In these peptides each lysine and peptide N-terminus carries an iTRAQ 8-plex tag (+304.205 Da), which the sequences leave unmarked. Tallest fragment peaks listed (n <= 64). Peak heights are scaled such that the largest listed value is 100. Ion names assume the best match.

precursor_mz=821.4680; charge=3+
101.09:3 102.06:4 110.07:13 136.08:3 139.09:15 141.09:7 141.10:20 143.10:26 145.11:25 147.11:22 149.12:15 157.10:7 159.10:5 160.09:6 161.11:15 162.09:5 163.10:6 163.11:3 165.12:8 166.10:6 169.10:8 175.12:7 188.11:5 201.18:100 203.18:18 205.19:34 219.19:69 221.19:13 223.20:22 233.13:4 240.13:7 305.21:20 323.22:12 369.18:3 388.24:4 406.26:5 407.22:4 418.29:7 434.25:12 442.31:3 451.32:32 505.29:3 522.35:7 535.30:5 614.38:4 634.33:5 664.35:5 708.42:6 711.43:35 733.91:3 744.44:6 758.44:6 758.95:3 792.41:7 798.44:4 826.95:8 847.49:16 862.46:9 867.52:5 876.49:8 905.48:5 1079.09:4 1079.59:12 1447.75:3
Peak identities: 451.32 y1 +K, 614.38 y2 +Y, 711.43 y3 +P, 867.52 y5 +GV, 406.26 b1 +T, 535.30 b2 +E, 664.35 b3 +E, 792.41 b4 +Q, 905.48 b5 +L, 733.91 b7++ +KE, 798.44 b8++ +E, 826.95 b9++ +G, 876.49 b10++ +V, 102.06 immonium E, 136.08 immonium Y, 305.21 whole tag
Matches:
1) TEEQLKEEGVPYK, firm, 99%
Error: -0.4 ppm
Intensity explained: 20%
Cleavages seen: 11 of 12
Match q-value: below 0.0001
Residues the ladder does not order: K6-E7

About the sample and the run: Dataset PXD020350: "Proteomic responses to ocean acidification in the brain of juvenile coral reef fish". The sample comes from Acanthochromis polyacanthus. Conditions of this sample: material: whole brain; time: juvenile, 5 weeks old; extract: protein, tryptic peptides, SCX fractionated; mixed channels: control and elevated CO2 (short-term, long-term, inter-generational) for sensitive and tolerant parental phenotypes. Proteolysis: trypsin. Instrument of acquisition: Q Exactive HF.